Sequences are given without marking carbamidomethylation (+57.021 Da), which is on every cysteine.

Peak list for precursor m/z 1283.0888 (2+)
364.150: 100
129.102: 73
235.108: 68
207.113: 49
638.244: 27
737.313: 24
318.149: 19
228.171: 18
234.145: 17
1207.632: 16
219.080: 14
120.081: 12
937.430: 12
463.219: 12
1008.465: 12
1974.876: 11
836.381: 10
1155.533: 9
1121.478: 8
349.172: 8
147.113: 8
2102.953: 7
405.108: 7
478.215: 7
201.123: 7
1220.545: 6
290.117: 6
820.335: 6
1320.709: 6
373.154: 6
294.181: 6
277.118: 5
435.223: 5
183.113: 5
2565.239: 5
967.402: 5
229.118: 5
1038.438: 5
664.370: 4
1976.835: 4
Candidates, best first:
1. SFEVKPDTTFEEFATVVCEDSK [0.99]
Theoretical neutral mass: 2564.1629 Da; Error: +0.1 ppm; Explained intensity: 82%; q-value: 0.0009; Order not fixed by the main ion series: S1-F2, P6-E12
Peak identities:
364.150: 100 (b(3))
129.102: 73 (y(1)-H2O)
235.108: 68 (b(2))
207.113: 49 (a(2))
638.244: 27 (y(5))
737.313: 24 (y(6))
318.149: 19 (?)
228.171: 18 (internal VK)
234.145: 17 (y(2))
1207.632: 16 (?)
219.080: 14 (?)
120.081: 12 (imm F)
937.430: 12 (y(8))
463.219: 12 (b(4))
1008.465: 12 (y(9))
1974.876: 11 (y(17))
836.381: 10 (y(7))
1155.533: 9 (y(10))
1121.478: 8 (?)
349.172: 8 (y(3))
147.113: 8 (y(1))
2102.953: 7 (y(18))
405.108: 7 (internal CED)
478.215: 7 (y(4))
201.123: 7 (internal TV)
1220.545: 6 (?)
290.117: 6 (?)
820.335: 6 (?)
1320.709: 6 (?)
373.154: 6 (?)
294.181: 6 (?)
277.118: 5 (internal FE)
435.223: 5 (a(4))
183.113: 5 (internal TV-H2O)
2565.239: 5 (?)
967.402: 5 (?)
229.118: 5 (internal EV)
1038.438: 5 (?)
664.370: 4 (?)
1976.835: 4 (?)

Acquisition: The study covers Spodoptera frugiperda and Trichoplusia ni. Conditions of this sample: strain: Sf21; material: cells; extract: tryptic peptides, high pH reversed-phase prefractionated; method: MaxQuant Andromeda peak list, HCD FTMS. The proteins had been digested by trypsin. The peak lists were processed by MaxQuant, which moves fragments of known charge to their 1+ m/z.